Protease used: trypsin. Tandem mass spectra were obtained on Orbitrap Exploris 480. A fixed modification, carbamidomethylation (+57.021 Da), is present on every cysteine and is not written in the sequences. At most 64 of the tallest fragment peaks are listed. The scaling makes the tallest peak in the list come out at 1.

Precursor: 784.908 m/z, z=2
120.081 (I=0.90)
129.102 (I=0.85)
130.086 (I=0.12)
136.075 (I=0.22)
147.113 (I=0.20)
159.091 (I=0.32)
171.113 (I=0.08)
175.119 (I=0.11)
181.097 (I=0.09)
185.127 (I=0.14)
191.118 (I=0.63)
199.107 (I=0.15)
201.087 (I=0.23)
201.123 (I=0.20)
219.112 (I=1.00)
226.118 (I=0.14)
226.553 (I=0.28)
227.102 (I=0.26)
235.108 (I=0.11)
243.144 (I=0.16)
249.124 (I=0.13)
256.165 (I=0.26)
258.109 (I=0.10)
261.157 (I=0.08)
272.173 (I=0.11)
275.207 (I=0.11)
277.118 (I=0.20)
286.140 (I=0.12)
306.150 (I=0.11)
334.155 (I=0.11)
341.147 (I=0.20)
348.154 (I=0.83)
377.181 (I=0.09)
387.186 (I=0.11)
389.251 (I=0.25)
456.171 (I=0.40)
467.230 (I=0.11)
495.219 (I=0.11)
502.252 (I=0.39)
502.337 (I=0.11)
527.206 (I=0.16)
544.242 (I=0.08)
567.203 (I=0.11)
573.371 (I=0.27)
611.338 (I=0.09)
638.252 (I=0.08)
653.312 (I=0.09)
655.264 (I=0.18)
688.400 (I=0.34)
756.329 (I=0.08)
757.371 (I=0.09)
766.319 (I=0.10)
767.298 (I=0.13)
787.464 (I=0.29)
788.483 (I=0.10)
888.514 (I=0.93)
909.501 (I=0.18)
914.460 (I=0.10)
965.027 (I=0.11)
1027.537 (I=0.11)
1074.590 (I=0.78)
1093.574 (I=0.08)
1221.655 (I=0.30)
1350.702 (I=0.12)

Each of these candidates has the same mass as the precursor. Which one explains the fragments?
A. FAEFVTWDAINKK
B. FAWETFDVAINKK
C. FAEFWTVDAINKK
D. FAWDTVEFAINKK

C, peptide FAEFWTVDAINKK. b and y ion matches: 13 for A, 8 for B, 15 for C and 7 for D.

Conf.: 0.99
Fragment ions:
mz,ion
147.113,y1
275.207,y2
389.251,y3
502.337,y4
573.371,y5
688.400,y6
787.464,y7
888.514,y8
1074.590,y9
1221.655,y10
611.338,y10++
1350.702,y11
219.112,b2
348.154,b3
495.219,b4
129.102,y1-H2O
130.086,y1-NH3
191.118,a2
467.230,a4
185.127,internal AI
201.087,internal AE
201.123,internal TV
243.144,internal NK
249.124,internal EF-CO
277.118,internal EF
286.140,internal VDA
334.155,internal FW
387.186,internal TVDA
120.081,imm. F
159.091,imm. W